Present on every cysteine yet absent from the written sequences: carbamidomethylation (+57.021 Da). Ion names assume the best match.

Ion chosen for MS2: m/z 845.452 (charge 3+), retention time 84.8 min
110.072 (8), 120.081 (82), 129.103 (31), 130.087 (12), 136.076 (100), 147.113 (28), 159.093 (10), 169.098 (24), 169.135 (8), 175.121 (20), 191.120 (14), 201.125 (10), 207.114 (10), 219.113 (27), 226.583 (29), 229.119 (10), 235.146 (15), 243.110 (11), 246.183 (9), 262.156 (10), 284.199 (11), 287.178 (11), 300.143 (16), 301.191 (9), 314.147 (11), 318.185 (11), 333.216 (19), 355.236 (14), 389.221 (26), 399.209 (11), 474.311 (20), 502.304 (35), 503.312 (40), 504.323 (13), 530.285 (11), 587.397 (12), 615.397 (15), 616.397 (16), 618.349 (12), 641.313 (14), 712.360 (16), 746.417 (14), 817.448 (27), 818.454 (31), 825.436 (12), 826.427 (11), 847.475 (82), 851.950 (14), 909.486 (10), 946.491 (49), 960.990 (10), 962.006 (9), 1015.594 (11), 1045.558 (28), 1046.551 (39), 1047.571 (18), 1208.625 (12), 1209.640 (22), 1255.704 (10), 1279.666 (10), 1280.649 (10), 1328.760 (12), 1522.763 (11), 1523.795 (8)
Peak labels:
- 120.081: immonium F
- 129.103: y1-H2O
- 130.087: y1-NH3
- 136.076: immonium Y
- 147.113: y1
- 169.098: PA internal
- 191.120: a2
- 201.125: LS internal
- 219.113: b2
- 229.119: VE internal
- 243.110: GGQ internal
- 246.183: y2
- 284.199: IGL internal
- 314.147: GGQA internal
- 333.216: y3
- 355.236: AIGL internal
- 389.221: b4
- 399.209: PAMV internal
- 474.311: a5
- 502.304: b5
- 587.397: a6
- 615.397: b6
- 618.349: y6
- 746.417: y7
- 817.448: y8
- 946.491: y9
- 1045.558: y10
- 1208.625: y11
- 1255.704: b13
- 1279.666: y12
Candidate sequences:
1) FAIGLLPAMVGGQAYVEAQDGLSVK - 99%
Calculated mass: 2533.3250 Da

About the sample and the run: Material from Arabidopsis thaliana was analysed. Sample conditions: strain: Col-0; genotype: wild type; treatment: 15N metabolic labelling. The digestion used trypsin. Mass spectrometer Orbitrap Exploris 240, fragmentation HCD.